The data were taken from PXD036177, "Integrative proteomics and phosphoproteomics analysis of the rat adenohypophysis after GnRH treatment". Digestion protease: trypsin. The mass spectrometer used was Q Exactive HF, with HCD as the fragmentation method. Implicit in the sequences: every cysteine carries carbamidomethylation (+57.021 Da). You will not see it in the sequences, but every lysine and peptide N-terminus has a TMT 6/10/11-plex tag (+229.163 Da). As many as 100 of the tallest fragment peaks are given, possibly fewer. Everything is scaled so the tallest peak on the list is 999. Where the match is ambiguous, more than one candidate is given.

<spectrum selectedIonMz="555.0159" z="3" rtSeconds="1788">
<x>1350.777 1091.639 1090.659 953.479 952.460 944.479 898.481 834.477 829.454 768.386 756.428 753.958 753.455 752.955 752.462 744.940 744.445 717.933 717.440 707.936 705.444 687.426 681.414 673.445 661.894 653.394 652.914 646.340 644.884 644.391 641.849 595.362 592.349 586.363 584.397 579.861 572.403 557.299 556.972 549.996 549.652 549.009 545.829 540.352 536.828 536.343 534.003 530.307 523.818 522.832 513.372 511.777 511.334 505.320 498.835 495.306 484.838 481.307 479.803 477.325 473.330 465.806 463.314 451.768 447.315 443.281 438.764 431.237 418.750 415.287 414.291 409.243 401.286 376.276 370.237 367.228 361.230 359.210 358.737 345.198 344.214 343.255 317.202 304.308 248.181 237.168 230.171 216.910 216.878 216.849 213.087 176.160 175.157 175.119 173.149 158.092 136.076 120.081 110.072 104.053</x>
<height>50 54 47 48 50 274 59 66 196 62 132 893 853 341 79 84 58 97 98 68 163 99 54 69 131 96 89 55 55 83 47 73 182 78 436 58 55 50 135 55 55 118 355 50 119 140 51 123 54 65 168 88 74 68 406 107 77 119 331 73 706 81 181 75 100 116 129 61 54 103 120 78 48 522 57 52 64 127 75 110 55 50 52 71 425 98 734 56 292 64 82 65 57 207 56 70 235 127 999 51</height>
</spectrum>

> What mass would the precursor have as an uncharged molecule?
Multiplying (m/z − 1.00728) by 3 gives a neutral mass of 1662.026 Da.

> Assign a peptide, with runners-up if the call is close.
1. EKLELSEK: 99%

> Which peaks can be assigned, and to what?
y1 376.276
y2 505.320
y3 592.349
y4 705.444
y5 834.477
y7++ 652.914
b1 359.210
b2++ 358.737
b3++ 415.287
b4++ 479.803
b5++ 536.343
b6++ 579.861
b7++ 644.391
y4-H2O 687.426
y4-H2O++ 344.214
p-H2O+++ 549.009
intact tag 230.171

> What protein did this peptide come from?
A-kinase anchoring protein 9 (Akap9, A0A0G2K548), residues 926 to 933; number of other genes with the same peptide: 1.

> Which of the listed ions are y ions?
y1, y2, y3, y4, y5 and y7.

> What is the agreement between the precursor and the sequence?
The mass error is +5.2 ppm, as the calculated m/z is 555.0130.

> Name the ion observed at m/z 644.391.
m/z 644.391 is b7++: the first 7 residues (EKLELSE), charge 2+.